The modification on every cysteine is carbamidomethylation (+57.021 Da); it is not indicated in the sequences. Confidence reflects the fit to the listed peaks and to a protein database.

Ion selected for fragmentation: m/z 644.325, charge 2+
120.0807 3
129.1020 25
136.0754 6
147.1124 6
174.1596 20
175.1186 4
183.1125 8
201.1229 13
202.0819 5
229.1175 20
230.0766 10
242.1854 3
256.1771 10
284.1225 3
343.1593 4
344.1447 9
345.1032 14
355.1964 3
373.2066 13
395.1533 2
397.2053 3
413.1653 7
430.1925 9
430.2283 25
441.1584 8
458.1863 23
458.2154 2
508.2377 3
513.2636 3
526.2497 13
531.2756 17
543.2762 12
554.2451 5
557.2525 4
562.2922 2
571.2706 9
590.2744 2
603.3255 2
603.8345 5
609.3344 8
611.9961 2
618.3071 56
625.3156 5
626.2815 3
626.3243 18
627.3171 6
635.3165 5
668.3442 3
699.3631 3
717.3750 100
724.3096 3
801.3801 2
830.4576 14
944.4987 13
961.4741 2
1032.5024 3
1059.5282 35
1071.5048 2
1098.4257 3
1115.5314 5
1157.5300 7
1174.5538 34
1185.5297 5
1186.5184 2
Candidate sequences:
* IDDNIVSTGPEK, probability 99%
Theoretical neutral mass: 1286.6354 Da
Intensity explained: 74%
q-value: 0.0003
Source protein: Mdg1p (MDG1, A0A1D8PFV7)
Location: 407-418
Protein's organism: Candida albicans
Neutral mass: 1286.635 Da
Order not shown by the fragments: P10-E11
Ions assigned:
- y7, 717.3750
- y6, 618.3071
- y10, 1059.5282
- y11, 1174.5538
- y4, 430.2283
- y1-H2O, 129.1020
- b4, 458.1863
- b2, 229.1175
- y5, 531.2756
- y8, 830.4576
- internal-DDN, 345.1032
- y9, 944.4987
- y3, 373.2066
- a2, 201.1229
- a5, 543.2762
- internal-DN, 230.0766
- b3, 344.1447
- b5, 571.2706
- a4, 430.1925
- b4-NH3, 441.1584
- y11-NH3, 1157.5300
- y1, 147.1124
- internal-DN-CO, 202.0819
- b5-NH3, 554.2451
- parent-H2O 2+, 635.3165
- internal-DNI, 343.1593
- y7-H2O, 699.3631
- y5-H2O, 513.2636
- internal-GPE, 284.1225
- y3-H2O, 355.1964

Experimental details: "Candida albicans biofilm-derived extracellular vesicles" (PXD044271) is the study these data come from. Source species: Candida albicans. Experimental condition: strain: SC5314; material: biofilm-derived extracellular vesicles; medium: RPMI 1640 with HEPES; time: 48 h biofilm growth. Protease for the digest: trypsin. MS instrument: Q Exactive HF.